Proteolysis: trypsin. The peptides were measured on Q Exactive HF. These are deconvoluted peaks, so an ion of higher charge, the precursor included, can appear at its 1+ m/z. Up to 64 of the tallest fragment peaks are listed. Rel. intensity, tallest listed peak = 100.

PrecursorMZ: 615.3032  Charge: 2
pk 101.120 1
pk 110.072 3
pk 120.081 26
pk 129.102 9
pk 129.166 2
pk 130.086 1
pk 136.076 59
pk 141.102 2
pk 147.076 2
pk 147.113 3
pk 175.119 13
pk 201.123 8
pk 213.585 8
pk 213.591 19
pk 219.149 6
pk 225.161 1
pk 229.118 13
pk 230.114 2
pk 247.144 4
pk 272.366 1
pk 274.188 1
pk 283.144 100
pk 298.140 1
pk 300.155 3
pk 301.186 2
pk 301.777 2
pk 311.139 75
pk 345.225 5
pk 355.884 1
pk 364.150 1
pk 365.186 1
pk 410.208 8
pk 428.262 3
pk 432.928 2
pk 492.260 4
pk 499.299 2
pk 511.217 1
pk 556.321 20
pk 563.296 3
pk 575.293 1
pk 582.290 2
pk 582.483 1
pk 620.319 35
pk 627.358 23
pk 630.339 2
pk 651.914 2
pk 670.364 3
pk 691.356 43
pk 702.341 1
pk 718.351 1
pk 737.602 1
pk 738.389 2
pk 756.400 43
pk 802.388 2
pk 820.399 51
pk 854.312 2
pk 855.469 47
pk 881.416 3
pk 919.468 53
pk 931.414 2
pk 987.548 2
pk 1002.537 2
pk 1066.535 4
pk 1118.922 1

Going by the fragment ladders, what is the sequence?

The precursor, m/z 615.3032 with charge state 2+, has neutral mass 1228.592 Da.

Beginning at water plus a proton (19.018), read the y ions from the C-terminus:
y1 175.119: +156.101 = R
y2 274.188: +99.069 = V
y3 345.225: +71.037 = A
y4 492.260: +147.035 = M(+15.99)
y5 563.296: +71.036 = A
y6 620.319: +57.023 = G
y7 691.356: +71.037 = A
y8 820.399: +129.043 = E
y9 919.468: +99.069 = V
y10 1066.535: +147.067 = F
Subtracting the last y ion from MH+: 163.06 = Y

b fragments, read from the N-terminus, starting with one proton (1.007):
b2 311.139: +310.132 = possibly F + Y
b3 410.208: +99.069 = V

Match: YFVEAGAM(+15.99)AVR, calculated mass 1228.591 Da.

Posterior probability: 0.99
What each peak is:
a2: 283.144
b2: 311.139
immonium Y: 136.076
y9: 919.468
y8: 820.399
y9-CH4SO: 855.469
y7: 691.356
y8-CH4SO: 756.400
y6: 620.319
immonium F: 120.081
y7-CH4SO: 627.358
y6-CH4SO: 556.321
y1: 175.119
int VE: 229.118
int VE-CO: 201.123
b3: 410.208
int FV-CO: 219.149
y3: 345.225
y10: 1066.535
y4: 492.260
int FV: 247.144
int VEA: 300.155
y4-CH4SO: 428.262
y5: 563.296
y10-CH4SO: 1002.537
y5-CH4SO: 499.299
y8-H2O: 802.388
y2: 274.188